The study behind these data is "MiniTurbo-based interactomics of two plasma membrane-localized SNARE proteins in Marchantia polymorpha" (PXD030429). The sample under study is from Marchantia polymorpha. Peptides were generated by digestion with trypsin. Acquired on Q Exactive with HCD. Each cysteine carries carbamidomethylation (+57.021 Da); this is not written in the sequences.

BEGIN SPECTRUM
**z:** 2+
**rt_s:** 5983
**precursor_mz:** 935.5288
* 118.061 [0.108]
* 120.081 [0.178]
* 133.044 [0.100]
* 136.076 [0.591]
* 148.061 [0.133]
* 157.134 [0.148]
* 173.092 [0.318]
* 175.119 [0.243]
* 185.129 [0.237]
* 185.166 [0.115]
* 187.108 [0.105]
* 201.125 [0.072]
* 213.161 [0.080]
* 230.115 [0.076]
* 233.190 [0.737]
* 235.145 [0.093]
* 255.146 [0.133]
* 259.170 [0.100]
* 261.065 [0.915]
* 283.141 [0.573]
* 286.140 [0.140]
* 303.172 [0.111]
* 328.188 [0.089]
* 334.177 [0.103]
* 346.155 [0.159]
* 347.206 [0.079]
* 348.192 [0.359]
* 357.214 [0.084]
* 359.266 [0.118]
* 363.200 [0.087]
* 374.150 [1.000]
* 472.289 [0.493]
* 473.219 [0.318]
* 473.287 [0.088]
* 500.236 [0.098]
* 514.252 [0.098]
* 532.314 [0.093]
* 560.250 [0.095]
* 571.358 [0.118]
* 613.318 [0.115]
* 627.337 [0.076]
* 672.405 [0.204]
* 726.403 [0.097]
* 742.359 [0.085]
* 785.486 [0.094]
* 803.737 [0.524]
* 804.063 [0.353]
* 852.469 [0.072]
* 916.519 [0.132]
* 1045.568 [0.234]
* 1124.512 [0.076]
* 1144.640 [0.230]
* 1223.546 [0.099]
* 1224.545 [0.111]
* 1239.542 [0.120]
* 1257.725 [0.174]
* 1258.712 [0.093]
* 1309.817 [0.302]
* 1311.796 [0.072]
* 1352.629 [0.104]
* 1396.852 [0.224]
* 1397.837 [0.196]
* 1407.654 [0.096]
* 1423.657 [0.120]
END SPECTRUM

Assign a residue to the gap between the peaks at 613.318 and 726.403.
The step is 113.085; leucine or isoleucine (L/I) has residue mass 113.084 and matches it.

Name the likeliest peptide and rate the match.
VADVDILVEMLTVPSLR
Probability correct: 0.90

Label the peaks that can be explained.
y1: 175.119
b3: 286.140
y4: 472.289
b5: 500.236
y5: 571.358
b6: 613.318
y6: 672.405
b7: 726.403
y7: 785.486
y9: 1045.568
y10: 1144.640
y11: 1257.725

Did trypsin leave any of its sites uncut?
No site was missed.